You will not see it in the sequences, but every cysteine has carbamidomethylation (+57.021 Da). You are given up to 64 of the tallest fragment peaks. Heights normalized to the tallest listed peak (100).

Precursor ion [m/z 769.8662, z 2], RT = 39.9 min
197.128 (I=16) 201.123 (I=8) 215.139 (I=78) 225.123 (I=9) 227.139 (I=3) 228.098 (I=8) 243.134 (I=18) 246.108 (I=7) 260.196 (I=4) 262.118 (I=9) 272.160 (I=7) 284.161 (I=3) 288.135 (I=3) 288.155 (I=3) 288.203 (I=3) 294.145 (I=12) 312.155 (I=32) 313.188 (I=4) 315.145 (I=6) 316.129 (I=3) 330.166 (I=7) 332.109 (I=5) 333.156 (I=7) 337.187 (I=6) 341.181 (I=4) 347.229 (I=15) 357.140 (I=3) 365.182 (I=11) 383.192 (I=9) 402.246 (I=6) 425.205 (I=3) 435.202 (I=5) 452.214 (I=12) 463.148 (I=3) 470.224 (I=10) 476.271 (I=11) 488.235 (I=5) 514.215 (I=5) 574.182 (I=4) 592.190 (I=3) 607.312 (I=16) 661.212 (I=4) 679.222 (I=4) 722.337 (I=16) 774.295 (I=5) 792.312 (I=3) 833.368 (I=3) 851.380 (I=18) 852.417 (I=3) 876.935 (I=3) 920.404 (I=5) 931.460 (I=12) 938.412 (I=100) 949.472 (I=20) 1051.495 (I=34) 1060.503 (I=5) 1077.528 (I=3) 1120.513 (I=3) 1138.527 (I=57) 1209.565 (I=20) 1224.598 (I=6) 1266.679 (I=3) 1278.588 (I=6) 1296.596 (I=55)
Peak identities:
mz,ion
260.196,y2 +LK
347.229,y3 +S
476.271,y4 +E
607.312,y5 +M
722.337,y6 +D
851.380,y7 +E
938.412,y8 +S
1051.495,y9 +I
1138.527,y10 +S
1209.565,y11 +A
1296.596,y12 +S
243.134,b2 +EI
330.166,b3 +S
488.235,b5 +AS
833.368,y7-H2O
920.404,y8-H2O
1120.513,y10-H2O
1278.588,y12-H2O
225.123,b2-H2O
312.155,b3-H2O
383.192,b4-H2O
470.224,b5-H2O
215.139,a2
201.123,int IS
228.098,int SAS-H2O
246.108,int SAS
272.160,int ISA
288.155,int SIS
332.109,int SED
463.148,int SEDM
Matches:
- EISASISEDMESLK [99%]
Modified residues: none; Elemental formula: C63H107N15O27S; Calculated mass: 1537.7182 Da; Mass error: -0.2 ppm; Matched intensity: 74%; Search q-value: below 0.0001; Taxon: Chaetomium thermophilum; Order not fixed by the main ion series: E1-I2, L13-K14

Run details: Sample from Thermochaetoides thermophila. The sample: material: purified mitochondrial complex I. For digestion, trypsin was used. The measurements used Orbitrap Fusion Lumos as the mass spectrometer and HCD for fragmentation.